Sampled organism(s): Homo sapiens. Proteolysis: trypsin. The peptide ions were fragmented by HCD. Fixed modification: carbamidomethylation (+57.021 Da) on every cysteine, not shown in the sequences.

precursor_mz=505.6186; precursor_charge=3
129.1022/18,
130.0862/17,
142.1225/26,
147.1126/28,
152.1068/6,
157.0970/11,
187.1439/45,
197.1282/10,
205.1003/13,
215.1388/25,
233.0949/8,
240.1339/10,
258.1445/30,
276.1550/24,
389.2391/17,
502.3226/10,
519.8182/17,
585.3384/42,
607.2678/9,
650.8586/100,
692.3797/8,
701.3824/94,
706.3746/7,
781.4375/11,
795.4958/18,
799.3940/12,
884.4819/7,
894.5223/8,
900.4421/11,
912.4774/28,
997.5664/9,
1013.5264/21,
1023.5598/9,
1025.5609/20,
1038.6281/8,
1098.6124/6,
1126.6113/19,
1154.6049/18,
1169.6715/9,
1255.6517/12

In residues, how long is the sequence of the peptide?
Length: 13 residues.

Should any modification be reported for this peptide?
No reportable modification.

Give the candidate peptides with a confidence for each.
  ITMMSRPPVLLEK (very strong, 99%)

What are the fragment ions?
129.1022 -> y1-H2O, 130.0862 -> y1-NH3, 147.1126 -> y1, 187.1439 -> a2, 197.1282 -> b2-H2O, 205.1003 -> internal-TM-CO, 215.1388 -> b2, 233.0949 -> internal-TM, 258.1445 -> y2-H2O, 276.1550 -> y2, 389.2391 -> y3, 502.3226 -> y4, 519.8182 -> y9²⁺, 585.3384 -> y10²⁺, 650.8586 -> y11²⁺, 692.3797 -> y12-H2O²⁺, 701.3824 -> y12²⁺, 795.4958 -> y7, 799.3940 -> b7-H2O, 1013.5264 -> b9, 1038.6281 -> y9, 1098.6124 -> a10, 1126.6113 -> b10, 1169.6715 -> y10